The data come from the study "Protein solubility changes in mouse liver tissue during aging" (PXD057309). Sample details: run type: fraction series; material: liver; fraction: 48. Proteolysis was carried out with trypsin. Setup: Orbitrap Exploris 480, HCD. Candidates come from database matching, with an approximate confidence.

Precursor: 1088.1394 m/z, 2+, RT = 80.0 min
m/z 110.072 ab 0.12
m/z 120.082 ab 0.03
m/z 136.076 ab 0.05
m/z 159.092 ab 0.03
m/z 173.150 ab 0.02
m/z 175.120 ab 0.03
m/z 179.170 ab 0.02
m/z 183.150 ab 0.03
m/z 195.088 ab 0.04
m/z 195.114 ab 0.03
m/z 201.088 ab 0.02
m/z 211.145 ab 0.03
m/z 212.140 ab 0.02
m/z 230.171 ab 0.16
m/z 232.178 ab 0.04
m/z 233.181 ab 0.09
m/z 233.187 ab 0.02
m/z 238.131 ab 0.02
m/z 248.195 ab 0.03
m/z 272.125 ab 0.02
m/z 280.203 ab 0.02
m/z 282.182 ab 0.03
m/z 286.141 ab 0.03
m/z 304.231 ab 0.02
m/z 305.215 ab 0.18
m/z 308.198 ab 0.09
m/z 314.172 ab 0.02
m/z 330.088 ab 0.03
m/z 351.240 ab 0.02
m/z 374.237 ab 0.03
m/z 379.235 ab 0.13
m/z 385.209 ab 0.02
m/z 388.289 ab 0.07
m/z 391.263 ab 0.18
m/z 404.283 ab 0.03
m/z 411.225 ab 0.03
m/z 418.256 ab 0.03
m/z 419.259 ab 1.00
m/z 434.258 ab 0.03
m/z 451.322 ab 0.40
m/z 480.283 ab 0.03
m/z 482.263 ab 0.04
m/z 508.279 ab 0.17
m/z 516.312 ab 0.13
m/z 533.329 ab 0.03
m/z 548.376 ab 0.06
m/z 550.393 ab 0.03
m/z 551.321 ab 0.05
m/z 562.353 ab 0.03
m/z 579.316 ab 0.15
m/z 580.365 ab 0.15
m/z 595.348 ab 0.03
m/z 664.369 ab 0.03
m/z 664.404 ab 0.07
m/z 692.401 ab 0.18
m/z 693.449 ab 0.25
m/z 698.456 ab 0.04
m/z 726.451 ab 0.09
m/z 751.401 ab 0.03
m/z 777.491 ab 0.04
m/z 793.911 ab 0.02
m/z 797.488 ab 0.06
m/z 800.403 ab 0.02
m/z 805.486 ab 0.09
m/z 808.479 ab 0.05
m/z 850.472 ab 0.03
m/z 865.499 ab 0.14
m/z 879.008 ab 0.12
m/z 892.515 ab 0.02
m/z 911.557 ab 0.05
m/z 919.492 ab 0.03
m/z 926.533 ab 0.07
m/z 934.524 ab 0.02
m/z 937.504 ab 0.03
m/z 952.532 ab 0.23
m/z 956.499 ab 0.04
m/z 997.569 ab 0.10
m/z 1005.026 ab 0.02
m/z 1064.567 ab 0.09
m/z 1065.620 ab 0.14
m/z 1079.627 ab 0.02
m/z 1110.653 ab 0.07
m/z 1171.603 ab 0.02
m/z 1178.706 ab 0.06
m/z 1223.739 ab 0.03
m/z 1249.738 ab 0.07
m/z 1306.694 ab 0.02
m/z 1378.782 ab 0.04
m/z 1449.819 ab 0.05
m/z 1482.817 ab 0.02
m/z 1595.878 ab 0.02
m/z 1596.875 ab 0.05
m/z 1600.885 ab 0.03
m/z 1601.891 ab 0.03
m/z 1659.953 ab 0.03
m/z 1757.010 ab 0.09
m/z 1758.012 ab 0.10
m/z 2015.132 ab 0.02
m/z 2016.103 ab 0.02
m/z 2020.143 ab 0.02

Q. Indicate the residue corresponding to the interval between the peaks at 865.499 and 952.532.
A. Delta = 87.033; match: serine (S) (residue mass 87.032).

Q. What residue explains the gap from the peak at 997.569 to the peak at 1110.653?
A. A gap of 113.084 fits leucine or isoleucine (L/I), residue mass 113.084.

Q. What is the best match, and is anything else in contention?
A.
1. [+304.2071]-NPPLAEALLSGDLEK[+304.2071] [99%]

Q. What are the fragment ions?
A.
mz,ion
419.26,b(1)
451.32,y(1)
693.45,y(3)
952.53,y(6)
391.26,a(1)
305.22,intact tag
508.28,int. PPLAE
579.32,int. PPLAEA
580.37,y(2)
865.50,y(5)
1065.62,y(7)
379.24,int. PPLA
516.31,b(2)
879.01,y(14)++
1758.01,y(14) iso1
997.57,b(7)
308.20,int. PPL
726.45,b(4)
1757.01,y(14)
926.53,b(6)
1110.65,b(8)
1249.74,y(9)
797.49,b(5)
1178.71,y(8)
808.48,y(4)
1449.82,y(11)
698.46,a(4)
1378.78,y(10)
482.26,int. PLAEA
595.35,int. PLAEAL
195.11,int. PP
411.23,int. PLAE
1223.74,b(9)
282.18,int. PLA
286.14,int. GDL
562.35,y(2)-H2O
211.15,int. PL
1659.95,y(13)
183.15,int. PL-CO
1482.82,b(12)
201.09,int. AE
385.21,int. LAEA
272.13,int. AEA
1079.63,p-NH3++
934.52,y(6)-H2O
314.17,int. LAE

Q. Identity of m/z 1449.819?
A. Peak at m/z 1449.819, assigned y(11): the last 11 residues (AEALLSGDLEK), charge 1+.

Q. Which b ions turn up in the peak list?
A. b1, b2, b4, b5, b6, b7, b8, b9 and b12.